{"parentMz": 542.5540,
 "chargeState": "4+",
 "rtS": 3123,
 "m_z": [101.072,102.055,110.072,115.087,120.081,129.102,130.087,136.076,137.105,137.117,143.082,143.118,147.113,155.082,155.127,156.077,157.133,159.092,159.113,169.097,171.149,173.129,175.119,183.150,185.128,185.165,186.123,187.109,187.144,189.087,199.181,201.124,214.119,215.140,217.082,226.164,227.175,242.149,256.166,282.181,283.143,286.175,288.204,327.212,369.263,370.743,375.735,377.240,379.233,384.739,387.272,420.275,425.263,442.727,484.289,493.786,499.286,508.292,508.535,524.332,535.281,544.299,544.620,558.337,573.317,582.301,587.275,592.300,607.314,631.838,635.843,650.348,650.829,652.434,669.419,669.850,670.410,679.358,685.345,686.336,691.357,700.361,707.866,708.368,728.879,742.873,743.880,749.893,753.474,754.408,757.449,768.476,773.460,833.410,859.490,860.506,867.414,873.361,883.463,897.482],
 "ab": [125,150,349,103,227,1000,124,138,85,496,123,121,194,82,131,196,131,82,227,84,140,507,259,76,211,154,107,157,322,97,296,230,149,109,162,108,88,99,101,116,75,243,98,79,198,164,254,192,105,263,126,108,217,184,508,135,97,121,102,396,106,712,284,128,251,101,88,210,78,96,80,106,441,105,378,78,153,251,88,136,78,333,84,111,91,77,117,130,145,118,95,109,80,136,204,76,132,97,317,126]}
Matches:
  RIVDGKVVSETN[Deamidated]DTKVLRH (0.99)
Theoretical neutral mass: 2166.1757 Da
Error: +5.2 ppm
Intensity explained: 26%
Cleavages seen: 12 of 18
Order not fixed by the main ion series: R1-V3, G5-K6, E10-N12, L17-R18
Peak assignments: 484.289 is b4; 650.829 is y11²⁺; 524.332 is y4; 110.072 is imm(H); 700.361 is y12²⁺; 384.739 is b7²⁺; 375.735 is b7-H2O²⁺; 286.175 is internal-VVS; 425.263 is y3; 369.263 is b3; 156.077 is y1; 377.240 is y6²⁺; 102.055 is imm(E); 753.474 is y6; 749.893 is y13²⁺; 708.368 is b13²⁺ iso1; 768.476 is b7; 650.348 is b12²⁺; 652.434 is y5; 707.866 is b13²⁺; 691.357 is y12-H2O²⁺; 607.314 is y10²⁺

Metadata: Sample species: Homo sapiens. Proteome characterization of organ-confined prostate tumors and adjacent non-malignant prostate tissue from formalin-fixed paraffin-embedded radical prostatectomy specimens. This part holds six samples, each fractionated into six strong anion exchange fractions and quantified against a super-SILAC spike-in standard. Sample conditions: material: prostate tissue, FFPE radical prostatectomy; extract: whole cell protein extract, FASP digest; method: super-SILAC spike-in, SAX fractionation, Q Exactive. Peptides were fragmented with HCD.